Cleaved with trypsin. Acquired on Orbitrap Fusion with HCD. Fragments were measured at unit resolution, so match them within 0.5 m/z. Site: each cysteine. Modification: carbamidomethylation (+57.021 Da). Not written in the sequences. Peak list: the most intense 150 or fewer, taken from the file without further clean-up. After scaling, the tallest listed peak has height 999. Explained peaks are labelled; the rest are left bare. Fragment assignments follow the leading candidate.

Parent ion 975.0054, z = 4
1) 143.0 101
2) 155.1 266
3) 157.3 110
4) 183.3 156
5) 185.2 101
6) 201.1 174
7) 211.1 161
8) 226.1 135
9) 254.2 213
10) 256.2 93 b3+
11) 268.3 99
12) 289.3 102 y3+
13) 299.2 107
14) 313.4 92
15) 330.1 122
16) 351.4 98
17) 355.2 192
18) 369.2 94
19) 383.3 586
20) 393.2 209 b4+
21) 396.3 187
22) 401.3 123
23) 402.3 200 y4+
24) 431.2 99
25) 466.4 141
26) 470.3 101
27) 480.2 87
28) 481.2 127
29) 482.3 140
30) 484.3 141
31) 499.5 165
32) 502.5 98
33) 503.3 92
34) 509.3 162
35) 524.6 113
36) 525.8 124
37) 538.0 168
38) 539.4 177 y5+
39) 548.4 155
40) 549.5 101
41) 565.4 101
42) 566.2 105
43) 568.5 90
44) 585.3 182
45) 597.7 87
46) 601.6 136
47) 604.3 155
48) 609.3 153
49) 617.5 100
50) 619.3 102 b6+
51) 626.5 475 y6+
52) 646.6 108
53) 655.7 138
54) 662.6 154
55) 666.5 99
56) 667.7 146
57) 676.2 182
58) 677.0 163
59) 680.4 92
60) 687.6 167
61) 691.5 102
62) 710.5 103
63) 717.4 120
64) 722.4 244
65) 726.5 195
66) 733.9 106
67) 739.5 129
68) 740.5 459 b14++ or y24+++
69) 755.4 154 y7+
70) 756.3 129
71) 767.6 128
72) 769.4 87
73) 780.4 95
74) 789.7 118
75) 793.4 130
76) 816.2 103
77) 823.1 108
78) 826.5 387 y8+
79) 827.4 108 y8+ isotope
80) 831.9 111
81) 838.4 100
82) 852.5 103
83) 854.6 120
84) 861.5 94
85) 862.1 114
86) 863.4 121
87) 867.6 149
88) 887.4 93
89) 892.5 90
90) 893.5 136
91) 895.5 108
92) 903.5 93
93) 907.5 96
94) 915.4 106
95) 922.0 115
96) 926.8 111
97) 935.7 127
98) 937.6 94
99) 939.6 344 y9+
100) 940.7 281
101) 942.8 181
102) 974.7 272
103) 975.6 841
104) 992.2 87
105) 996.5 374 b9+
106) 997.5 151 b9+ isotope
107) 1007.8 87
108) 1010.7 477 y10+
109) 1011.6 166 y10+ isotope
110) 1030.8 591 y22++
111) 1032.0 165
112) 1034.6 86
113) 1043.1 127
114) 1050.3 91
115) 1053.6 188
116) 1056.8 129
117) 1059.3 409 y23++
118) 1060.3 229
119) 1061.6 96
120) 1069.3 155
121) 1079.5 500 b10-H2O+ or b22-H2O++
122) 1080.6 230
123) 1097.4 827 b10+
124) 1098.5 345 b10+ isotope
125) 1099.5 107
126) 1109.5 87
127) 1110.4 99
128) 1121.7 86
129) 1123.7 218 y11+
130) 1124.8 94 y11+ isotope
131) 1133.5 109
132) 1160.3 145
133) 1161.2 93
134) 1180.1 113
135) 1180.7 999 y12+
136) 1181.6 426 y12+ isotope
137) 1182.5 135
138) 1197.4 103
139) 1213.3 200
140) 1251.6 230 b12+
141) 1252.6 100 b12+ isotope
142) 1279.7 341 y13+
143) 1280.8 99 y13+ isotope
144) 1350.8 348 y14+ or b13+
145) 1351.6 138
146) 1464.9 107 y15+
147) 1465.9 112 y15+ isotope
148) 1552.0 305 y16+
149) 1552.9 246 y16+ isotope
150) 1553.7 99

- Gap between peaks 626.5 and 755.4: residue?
  Measured gap 128.9 versus residue mass 129.0: a match to glutamate (E).

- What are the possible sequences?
  TPGHPETFETPGVEVTTGPLGAGISNAVGLAIAESHLAAK
Confidence: very high, 99%

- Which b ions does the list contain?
  b3, b4, b6, b9, b10 and b12.